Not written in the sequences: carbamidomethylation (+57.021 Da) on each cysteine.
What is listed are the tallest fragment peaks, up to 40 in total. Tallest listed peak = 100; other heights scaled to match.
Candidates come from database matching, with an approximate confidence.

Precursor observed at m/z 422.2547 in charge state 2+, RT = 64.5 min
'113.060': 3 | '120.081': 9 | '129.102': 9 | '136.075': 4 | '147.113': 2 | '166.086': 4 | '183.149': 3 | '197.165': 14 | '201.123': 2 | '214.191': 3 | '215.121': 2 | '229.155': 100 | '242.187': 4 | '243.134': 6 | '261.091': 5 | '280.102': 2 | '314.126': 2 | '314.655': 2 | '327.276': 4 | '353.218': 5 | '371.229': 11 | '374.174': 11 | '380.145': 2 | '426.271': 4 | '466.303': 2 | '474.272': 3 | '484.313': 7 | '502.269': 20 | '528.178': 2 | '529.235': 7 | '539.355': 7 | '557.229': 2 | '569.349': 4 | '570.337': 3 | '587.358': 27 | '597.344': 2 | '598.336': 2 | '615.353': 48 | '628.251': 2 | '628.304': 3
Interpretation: KLEMIPL (prob. 90%)
Elemental formula: C39H70N8O10S
Calculated monoisotopic mass: 842.4936 Da
Mass error: +1.5 ppm
Cleavages seen: 4 of 6
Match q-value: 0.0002
Peptide ends: one end was not made by the enzyme
Residues the ladder does not order: K1-L2, P6-L7
Labelled peaks:
* 229.155 = y2
* 615.353 = b5
* 587.358 = a5
* 502.269 = b4
* 374.174 = internal LEM
* 371.229 = b3
* 243.134 = internal LE
* 261.091 = internal EM
* 353.218 = b3-H2O
* 242.187 = b2
* 214.191 = a2
* 474.272 = a4
* 597.344 = b5-H2O

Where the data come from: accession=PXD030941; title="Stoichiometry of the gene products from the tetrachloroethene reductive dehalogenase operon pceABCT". The proteins were cleaved with trypsin. Measured on Orbitrap Exploris 480.